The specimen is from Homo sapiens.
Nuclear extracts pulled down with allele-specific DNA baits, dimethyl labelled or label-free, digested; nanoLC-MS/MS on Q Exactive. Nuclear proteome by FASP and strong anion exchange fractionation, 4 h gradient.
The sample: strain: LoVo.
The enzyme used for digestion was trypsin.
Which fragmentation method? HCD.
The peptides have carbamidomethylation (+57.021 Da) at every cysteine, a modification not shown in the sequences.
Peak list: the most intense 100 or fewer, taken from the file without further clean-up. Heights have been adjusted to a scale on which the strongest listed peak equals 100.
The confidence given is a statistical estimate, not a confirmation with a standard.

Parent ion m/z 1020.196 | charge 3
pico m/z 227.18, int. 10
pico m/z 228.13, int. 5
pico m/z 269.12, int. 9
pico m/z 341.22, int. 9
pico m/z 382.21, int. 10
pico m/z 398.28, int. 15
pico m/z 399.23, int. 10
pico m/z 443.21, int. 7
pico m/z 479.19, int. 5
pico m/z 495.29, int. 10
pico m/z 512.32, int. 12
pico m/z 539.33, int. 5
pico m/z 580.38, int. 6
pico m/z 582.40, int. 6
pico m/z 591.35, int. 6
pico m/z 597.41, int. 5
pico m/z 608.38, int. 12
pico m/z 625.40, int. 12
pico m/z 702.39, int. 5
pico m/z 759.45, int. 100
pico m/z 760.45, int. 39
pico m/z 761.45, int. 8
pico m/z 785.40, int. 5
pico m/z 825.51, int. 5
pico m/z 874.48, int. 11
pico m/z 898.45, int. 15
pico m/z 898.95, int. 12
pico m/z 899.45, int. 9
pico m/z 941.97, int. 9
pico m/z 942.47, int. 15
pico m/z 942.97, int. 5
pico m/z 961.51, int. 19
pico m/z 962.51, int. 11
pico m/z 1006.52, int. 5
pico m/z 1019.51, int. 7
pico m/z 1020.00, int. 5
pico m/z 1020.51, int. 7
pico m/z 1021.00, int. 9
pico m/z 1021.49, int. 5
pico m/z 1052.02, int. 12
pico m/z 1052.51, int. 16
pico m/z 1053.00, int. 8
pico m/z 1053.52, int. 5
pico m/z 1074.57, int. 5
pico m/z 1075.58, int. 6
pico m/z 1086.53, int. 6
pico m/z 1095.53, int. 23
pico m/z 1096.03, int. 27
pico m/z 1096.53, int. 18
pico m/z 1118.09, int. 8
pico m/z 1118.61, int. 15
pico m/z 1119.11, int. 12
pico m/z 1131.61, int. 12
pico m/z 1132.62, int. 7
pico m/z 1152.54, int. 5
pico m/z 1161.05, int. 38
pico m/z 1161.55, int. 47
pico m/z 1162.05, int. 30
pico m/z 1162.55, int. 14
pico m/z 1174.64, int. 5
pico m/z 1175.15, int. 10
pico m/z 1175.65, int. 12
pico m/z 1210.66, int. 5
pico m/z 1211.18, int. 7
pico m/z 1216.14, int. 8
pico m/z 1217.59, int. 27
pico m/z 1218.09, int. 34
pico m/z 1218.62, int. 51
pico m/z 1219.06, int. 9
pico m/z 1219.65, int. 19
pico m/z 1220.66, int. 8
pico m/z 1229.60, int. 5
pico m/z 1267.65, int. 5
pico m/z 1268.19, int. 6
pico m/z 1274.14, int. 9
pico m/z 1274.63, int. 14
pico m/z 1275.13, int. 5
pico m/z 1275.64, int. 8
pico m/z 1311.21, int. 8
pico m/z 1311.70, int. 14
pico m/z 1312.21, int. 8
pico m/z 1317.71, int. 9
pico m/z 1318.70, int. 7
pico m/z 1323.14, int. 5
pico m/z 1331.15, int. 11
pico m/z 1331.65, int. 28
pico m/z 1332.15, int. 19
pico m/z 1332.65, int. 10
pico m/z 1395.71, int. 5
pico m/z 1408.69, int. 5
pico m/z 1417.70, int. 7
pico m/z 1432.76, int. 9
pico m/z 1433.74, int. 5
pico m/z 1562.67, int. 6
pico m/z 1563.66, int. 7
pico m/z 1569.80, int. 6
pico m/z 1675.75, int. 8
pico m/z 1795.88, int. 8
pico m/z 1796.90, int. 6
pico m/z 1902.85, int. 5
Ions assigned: 759.45 y6; 874.48 y7; 961.51 y8; 1131.61 y10; 1317.71 y12; 1432.76 y13; 1569.80 y14; 785.40 y14^2+; 1795.88 y16; 898.45 y16^2+; 941.97 y17^2+; 1052.02 y19^2+; 1095.53 y20^2+; 1161.05 y21^2+; 1217.59 y22^2+; 1274.14 y23^2+; 1331.15 y24^2+; 398.28 b3; 512.32 b4; 625.40 b5; 1086.53 y20-H2O^2+; 1152.54 y21-NH3^2+; 495.29 b4-NH3; 608.38 b5-NH3; 1433.74 b26-H2O^2+; 597.41 a5; 227.18 internal LI; 228.13 internal NL; 341.22 internal NLI; 479.19 internal PEHD; 760.45 y6 isotope; 761.45 y6 2nd isotope; 898.95 y16^2+ isotope; 899.45 y16^2+ 2nd isotope; 942.47 y17^2+ isotope; 942.97 y17^2+ 2nd isotope; 962.51 y8 isotope; 1052.51 y19^2+ isotope; 1053.00 y19^2+ 2nd isotope; 1096.03 y20^2+ isotope; 1096.53 y20^2+ 2nd isotope; 1132.62 y10 isotope; 1161.55 y21^2+ isotope; 1162.05 y21^2+ 2nd isotope; 1162.55 y21^2+ 3rd isotope; 1218.09 y22^2+ isotope; 1331.65 y24^2+ isotope; 1332.15 y24^2+ 2nd isotope; 1332.65 y24^2+ 3rd isotope; 1796.90 y16 isotope
Assignment: (carb)-ILKNLIMSGYSPEHDVSGISDPFLQVR
Estimated confidence: fairly confident, 95%
Not ruled out: none
PTMs: carbamylation on the N-terminus
Calculated mass: 3057.5594 Da
Share of listed intensity explained: 66%
Precursor neutral mass: 3057.566 Da
Residues whose order the peaks leave open: I1-K3, G9-Y10, P12-E13, V16-S17, G18-I19, P22-R27